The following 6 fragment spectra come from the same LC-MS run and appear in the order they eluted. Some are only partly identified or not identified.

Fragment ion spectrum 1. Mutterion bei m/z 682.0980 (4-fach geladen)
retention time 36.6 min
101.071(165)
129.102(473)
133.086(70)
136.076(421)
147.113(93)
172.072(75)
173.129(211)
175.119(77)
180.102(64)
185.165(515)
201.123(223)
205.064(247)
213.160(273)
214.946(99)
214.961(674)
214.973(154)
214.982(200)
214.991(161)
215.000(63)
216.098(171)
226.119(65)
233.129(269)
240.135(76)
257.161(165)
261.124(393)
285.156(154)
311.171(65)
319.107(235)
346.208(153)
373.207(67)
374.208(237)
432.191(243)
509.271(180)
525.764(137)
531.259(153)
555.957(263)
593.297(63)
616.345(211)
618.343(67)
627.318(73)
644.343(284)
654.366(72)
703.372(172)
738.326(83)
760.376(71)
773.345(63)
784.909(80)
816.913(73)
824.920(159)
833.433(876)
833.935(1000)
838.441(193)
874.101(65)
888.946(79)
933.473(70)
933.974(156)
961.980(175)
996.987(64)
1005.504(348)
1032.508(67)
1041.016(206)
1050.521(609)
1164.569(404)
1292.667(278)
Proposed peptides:
* VLM(+15.99)GNIASGAEPYIKNPDSNKYAQK picked at isotope +1 (99%)
Modifications: oxidation on M3
Organism: Homo sapiens
Fragment matches: {"147.113": "y_1", "346.208": "y_3", "509.271": "y_4", "838.441": "y_7", "1050.521": "y_9", "525.764": "y_9++", "1164.569": "y_10", "1292.667": "y_11", "703.372": "y_12++", "784.909": "y_13++", "833.433": "y_14++", "555.957": "y_14+++", "933.473": "y_16++", "961.980": "y_17++", "1005.504": "y_18++", "1041.016": "y_19++", "213.160": "b_2", "531.259": "b_5", "644.343": "b_6", "129.102": "y_1-H2O", "257.161": "y_2-H2O", "1032.508": "y_9-H2O", "824.920": "y_14-NH3++", "888.946": "y_15-H2O++", "996.987": "y_18-NH3++", "627.318": "b_6-NH3", "185.165": "a_2", "616.345": "a_6", "172.072": "internal GN", "205.064": "internal M(+15.99)G", "216.098": "internal ASG", "233.129": "internal PY-CO", "261.124": "internal PY", "285.156": "internal GNI", "319.107": "internal M(+15.99)GN", "374.208": "internal PYI", "432.191": "internal LM(+15.99)GN", "101.071": "Q immonium", "136.076": "Y immonium", "833.935": "y_14++ isotope", "933.974": "y_16++ isotope"}

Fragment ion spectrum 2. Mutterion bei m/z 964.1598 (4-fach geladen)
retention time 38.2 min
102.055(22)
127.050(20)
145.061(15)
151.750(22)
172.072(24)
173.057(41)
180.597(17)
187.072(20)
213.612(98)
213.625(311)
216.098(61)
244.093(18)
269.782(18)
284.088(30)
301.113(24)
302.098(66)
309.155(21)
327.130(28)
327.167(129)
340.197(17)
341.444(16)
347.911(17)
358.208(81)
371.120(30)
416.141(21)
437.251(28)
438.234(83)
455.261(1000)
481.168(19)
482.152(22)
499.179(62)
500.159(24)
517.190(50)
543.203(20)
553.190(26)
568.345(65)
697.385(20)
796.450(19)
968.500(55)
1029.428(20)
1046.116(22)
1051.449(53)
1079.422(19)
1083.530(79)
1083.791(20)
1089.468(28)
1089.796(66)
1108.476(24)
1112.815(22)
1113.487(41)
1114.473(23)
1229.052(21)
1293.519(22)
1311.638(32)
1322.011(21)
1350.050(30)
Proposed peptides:
* N(+0.98)GENTANGEENGAHTIANNHTDM(+15.99)MEVDGDVEIPPNK picked at isotope +2 (85%)
Modifications: deamidation on N1 and oxidation on M23
Organism: Homo sapiens
Fragment matches: {"358.208": "y_3", "455.261": "y_4", "568.345": "y_5", "697.385": "y_6", "796.450": "y_7", "968.500": "y_9", "1083.530": "y_10", "1311.638": "y_12", "173.057": "b_2", "302.098": "b_3", "416.141": "b_4", "517.190": "b_5", "340.197": "y_3-H2O", "437.251": "y_4-H2O", "438.234": "y_4-NH3", "284.088": "b_3-H2O", "499.179": "b_5-H2O", "500.159": "b_5-NH3", "145.061": "a_2", "172.072": "internal NG", "187.072": "internal GE", "216.098": "internal NT", "244.093": "internal EN", "301.113": "internal GEN", "309.155": "internal PPN", "102.055": "E immonium"}

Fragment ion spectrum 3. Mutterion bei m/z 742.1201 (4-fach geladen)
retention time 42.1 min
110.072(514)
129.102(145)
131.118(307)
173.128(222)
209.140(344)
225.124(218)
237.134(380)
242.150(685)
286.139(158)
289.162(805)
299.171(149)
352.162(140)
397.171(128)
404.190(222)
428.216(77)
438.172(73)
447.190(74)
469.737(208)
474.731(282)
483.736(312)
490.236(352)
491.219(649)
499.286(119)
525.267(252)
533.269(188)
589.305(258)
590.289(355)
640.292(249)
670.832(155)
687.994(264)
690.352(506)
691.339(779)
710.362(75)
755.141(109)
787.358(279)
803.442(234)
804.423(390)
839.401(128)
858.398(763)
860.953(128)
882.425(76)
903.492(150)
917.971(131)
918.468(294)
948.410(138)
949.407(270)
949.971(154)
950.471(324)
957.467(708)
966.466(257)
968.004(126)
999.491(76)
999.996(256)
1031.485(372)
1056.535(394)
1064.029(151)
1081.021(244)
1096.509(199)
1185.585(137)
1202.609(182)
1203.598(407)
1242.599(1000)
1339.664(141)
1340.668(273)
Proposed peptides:
* HVDKGTAEGAVDAM(+15.99)LLHGQDVITVSN(+0.98)GGR picked at isotope +1 (90%)
Modifications: oxidation on M14 and deamidation on N26
Organism: Homo sapiens
Fragment matches: {"289.162": "y_3", "404.190": "y_4", "491.219": "y_5", "590.289": "y_6", "691.339": "y_7", "804.423": "y_8", "903.492": "y_9", "1203.598": "y_12", "1340.668": "y_13", "670.832": "y_13++", "950.471": "y_18++", "999.996": "y_19++", "1064.029": "y_21++", "237.134": "b_2", "352.162": "b_3", "966.466": "b_10", "483.736": "b_10++", "533.269": "b_11++", "1031.485": "b_20++", "687.994": "b_20+++", "1081.021": "b_21++", "1185.585": "y_12-H2O", "918.468": "y_18-CH4SO++", "968.004": "y_19-CH4SO++", "474.731": "b_10-H2O++", "209.140": "a_2", "286.139": "internal AVD", "438.172": "internal HGQD", "447.190": "internal DAM(+15.99)L", "110.072": "H immonium"}

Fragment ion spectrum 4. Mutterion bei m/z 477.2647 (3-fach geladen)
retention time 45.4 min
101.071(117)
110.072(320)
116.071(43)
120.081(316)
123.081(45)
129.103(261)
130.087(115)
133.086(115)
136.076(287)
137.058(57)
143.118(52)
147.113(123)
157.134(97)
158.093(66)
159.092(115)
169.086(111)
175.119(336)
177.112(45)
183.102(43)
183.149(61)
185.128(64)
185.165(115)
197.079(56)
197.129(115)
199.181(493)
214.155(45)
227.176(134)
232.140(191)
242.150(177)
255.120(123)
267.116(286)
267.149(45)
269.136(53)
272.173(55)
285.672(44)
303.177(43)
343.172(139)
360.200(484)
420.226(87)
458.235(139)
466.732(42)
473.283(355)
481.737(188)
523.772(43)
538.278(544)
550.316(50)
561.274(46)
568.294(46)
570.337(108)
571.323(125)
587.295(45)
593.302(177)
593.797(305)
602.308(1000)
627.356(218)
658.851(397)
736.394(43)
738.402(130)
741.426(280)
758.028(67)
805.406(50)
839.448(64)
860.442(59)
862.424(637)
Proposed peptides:
* ILQISPEGPLQGR with a sodium ion in place of a proton (+21.982 Da) (unlocalised) (90%)
Organism: Homo sapiens
Fragment matches: {"175.119": "y_1", "232.140": "y_2", "360.200": "y_3", "473.283": "y_4", "570.337": "y_5", "285.672": "y_5++", "627.356": "y_6", "481.737": "y_9++", "538.278": "y_10++", "602.308": "y_11++", "658.851": "y_12++", "227.176": "b_2", "860.442": "b_8", "158.093": "y_1-NH3", "343.172": "y_3-NH3", "593.302": "y_11-H2O++", "593.797": "y_11-NH3++", "199.181": "a_2", "214.155": "internal LQ-CO", "242.150": "internal LQ", "101.071": "Q immonium"}

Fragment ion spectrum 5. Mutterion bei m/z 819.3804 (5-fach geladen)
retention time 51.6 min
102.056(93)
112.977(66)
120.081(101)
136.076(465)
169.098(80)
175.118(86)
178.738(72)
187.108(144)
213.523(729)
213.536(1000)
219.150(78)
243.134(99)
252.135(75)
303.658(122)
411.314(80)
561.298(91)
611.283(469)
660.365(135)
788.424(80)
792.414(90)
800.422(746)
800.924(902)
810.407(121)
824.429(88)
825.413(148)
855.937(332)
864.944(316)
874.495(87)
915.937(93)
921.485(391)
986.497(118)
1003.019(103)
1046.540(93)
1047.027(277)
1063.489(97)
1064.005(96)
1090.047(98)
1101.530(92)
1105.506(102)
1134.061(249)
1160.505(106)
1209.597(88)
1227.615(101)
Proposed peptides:
* SM(+15.99)DKEATDSETNSEVSVSSSYLEPLDLTHIHFNQHK picked at isotope +1 (55%)
* SM(+15.99)DKEATDSETN(+0.98)SEVSVSSSYLEPLDLTHIHFNQHK (5%)
Deamidation and a 13C precursor both add about 1 Da.
Fragment matches for the leading candidate: {"810.407": "y_6", "800.422": "y_13++", "864.944": "y_14++", "921.485": "y_15++", "1003.019": "y_16++", "1046.540": "y_17++", "1090.047": "y_18++", "855.937": "y_14-H2O++", "102.056": "E immonium", "120.081": "F immonium", "136.076": "Y immonium", "800.924": "y_13++ isotope"}

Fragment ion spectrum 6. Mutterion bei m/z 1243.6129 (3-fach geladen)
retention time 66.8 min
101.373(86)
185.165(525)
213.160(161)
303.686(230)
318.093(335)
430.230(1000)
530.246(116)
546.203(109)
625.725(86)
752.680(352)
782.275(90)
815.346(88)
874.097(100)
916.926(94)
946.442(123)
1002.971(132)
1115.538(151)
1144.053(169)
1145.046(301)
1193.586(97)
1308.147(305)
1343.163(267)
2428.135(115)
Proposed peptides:
* LVSDDLDSSLANLVGNLGIGN(+0.98)GTTKNDVNWSQPGEK (35%)
* LVSDDLDSSLANLVGNLGIGNGTTKNDVN(+0.98)WSQPGEK (10%)
* LVSDDLDSSLANLVGNLGIGNGTTKN(+0.98)DVNWSQPGEK (5%)
The fragments leave the site open.
Fragment matches for the leading candidate: {"430.230": "y_4", "916.926": "y_17++", "1115.538": "y_21++", "1144.053": "y_22++", "1193.586": "y_23++", "213.160": "b_2", "530.246": "b_5", "1343.163": "b_27++", "185.165": "a_2", "318.093": "internal SDD"}

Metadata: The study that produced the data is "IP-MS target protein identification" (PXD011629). Sample conditions: material: SDS-PAGE gel band of immunoprecipitate; treatment: immunoprecipitation with monoclonal antibody; extract: antibody pull-down, in-gel digest. Proteolysis was carried out with trypsin. How were the ions fragmented? By HCD.